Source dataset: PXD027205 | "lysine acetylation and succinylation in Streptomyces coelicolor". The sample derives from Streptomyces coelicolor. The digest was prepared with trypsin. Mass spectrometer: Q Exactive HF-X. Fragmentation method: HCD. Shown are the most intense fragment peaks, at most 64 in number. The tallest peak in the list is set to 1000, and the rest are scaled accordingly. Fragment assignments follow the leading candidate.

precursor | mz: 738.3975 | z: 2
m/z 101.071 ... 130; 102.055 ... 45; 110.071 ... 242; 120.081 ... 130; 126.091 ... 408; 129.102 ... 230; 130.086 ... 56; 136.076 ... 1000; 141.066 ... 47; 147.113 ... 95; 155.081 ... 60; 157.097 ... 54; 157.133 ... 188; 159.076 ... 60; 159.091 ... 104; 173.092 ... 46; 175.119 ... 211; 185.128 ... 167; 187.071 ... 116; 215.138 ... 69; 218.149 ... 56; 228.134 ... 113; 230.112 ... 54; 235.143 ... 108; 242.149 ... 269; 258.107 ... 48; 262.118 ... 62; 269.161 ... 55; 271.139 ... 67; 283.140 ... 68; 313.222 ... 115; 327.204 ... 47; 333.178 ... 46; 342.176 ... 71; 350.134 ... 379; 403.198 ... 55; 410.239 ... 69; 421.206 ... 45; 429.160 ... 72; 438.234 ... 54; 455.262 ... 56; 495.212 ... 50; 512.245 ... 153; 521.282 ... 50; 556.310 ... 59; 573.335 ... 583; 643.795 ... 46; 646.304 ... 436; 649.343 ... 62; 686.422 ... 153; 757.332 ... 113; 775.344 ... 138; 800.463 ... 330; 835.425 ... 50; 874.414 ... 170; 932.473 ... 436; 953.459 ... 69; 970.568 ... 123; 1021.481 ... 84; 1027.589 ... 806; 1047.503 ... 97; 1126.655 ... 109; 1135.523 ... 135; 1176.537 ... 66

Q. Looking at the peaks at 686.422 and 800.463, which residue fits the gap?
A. The spacing of 114.041 matches asparagine (N), whose residue mass is 114.043.

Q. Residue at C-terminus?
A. R, arginine.

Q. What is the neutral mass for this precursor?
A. 1474.780 Da, the result of (m/z minus 1.00728) times 2.

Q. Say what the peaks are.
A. 126.091 imm K(ac)-17; 129.102 VG-28 internal; 136.076 imm Y; 157.097 VG internal; 159.076 a2; 175.119 y1; 187.071 b2; 228.134 GK[+42.0106] internal; 327.204 VGK[+42.0106] internal; 342.176 GK[+42.0106]N internal; 350.134 b3; 455.262 GK[+42.0106]NL internal; 556.310 y5-17; 573.335 y5; 686.422 y6; 800.463 y7; 970.568 y8; 1027.589 y9; 1126.655 y10

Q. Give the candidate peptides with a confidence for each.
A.
  ADYVGK[+42.0106]NLPTSLR 99%
Likely interfering peptide: ATQEDPWQQFAR (2+, m/z 738.85): 173.092 b2; 521.282 y4; 649.343 y5; 835.425 y6; 932.473 y7; 1047.503 y8; 1176.537 y9